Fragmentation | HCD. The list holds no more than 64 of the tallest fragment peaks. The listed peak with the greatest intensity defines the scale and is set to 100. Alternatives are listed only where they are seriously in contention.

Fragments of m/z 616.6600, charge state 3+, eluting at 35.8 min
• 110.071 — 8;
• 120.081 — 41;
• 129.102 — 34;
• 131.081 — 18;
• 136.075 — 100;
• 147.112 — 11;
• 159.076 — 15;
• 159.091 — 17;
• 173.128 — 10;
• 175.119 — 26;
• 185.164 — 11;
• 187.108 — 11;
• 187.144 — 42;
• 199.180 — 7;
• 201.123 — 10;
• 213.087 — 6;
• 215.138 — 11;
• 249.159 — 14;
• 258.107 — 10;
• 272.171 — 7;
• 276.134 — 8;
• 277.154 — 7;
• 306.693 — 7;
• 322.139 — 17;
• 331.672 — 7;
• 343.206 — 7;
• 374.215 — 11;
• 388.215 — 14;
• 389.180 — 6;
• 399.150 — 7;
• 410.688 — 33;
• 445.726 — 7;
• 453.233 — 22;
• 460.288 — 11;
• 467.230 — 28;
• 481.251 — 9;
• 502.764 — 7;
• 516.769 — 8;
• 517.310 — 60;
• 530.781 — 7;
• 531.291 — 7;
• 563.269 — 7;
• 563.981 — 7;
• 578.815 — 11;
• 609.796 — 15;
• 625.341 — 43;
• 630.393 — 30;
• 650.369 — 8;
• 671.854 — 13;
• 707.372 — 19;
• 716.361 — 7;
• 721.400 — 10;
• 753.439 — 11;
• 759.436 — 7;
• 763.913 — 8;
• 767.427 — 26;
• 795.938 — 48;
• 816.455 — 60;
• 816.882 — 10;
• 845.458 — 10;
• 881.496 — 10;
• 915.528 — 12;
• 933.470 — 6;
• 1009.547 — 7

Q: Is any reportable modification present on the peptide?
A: Yes, the peptide carries carbamylation on the N-terminus.

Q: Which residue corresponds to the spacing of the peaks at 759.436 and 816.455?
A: For a gap of 57.019, the match is glycine (G), with residue mass 57.021.

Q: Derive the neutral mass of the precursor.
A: Taking the proton mass 1.00728 off the m/z and then multiplying by 3 gives 1846.958 Da.

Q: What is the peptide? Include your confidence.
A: [+43.0058]-DVGPHRDLVGELGTALR
Certainty: 0.99
Not ruled out: nothing close

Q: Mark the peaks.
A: y1+ 175.119; y4+ 460.288; y5+ 517.310; y6+ 630.393; y7+ 759.436; y8+ 816.455; y9+ 915.528; y12++ 650.369; y14++ 767.427; y15++ 795.938; y16+++ 563.981; b2+ 258.107; b7++ 410.688; b8++ 467.230; b9++ 516.769; b11++ 609.796; y6-H2O++ 306.693; Imm-H 110.071